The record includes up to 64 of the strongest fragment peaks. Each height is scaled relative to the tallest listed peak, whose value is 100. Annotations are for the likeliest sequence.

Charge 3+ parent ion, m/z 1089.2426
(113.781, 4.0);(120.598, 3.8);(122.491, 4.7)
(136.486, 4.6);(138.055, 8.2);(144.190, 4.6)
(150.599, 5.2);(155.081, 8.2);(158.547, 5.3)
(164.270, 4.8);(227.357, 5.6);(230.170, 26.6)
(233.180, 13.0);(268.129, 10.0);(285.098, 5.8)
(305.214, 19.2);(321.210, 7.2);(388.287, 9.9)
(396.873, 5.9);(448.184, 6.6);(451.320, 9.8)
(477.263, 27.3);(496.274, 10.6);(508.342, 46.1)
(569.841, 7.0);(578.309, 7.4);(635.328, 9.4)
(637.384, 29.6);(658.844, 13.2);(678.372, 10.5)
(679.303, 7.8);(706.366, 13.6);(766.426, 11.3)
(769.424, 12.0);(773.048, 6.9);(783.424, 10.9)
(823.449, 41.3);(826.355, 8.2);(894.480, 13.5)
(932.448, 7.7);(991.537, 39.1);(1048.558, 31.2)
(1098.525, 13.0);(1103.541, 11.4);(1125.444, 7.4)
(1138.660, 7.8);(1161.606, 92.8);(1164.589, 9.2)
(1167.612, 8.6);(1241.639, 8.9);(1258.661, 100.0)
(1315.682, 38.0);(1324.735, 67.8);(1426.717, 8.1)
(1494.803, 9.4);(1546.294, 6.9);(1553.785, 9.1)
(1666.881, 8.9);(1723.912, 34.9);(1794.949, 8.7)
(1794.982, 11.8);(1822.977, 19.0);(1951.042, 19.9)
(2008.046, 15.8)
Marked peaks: {"int. GP": 155.081, "int. GPP[Oxidation]": 268.129, "whole tag": 305.214, "y1": 451.320, "b2": 477.263, "y7^2": 496.274, "y2": 508.342, "b6^2": 569.841, "b3": 578.309, "b4": 635.328, "y3": 637.384, "a5": 678.372, "b5": 706.366, "y4": 766.426, "b11^2": 783.424, "y5": 823.449, "y6": 894.480, "y7": 991.537, "y8": 1048.558, "b6": 1138.660, "y9": 1161.606, "y10-NH3": 1241.639, "y10": 1258.661, "y11": 1315.682, "b8": 1324.735, "y12-NH3": 1426.717, "b10": 1494.803, "b12": 1666.881, "b13": 1723.912, "a14": 1794.982, "b14": 1822.977, "b15": 1951.042, "b16": 2008.046}
Match: [TMTpro]-GDTGAK[TMTpro]GEP[Oxidation]GATGVQGPP[Oxidation]GPAGEEGK[TMTpro]
Est. probability: 75%
Neutral mass: 3264.706 Da

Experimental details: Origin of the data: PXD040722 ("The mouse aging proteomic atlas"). Organism: Mus musculus. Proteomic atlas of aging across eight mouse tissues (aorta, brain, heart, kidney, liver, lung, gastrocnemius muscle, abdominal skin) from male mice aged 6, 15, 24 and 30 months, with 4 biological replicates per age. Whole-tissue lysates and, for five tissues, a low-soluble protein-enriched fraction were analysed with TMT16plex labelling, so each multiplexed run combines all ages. Recorded for this sample: strain: C57BL/6J; genotype: wild type; mixed in run: ages 6, 15, 24 and 30 months. Cleaved with trypsin. Measurements were performed with Orbitrap Fusion Lumos as the instrument.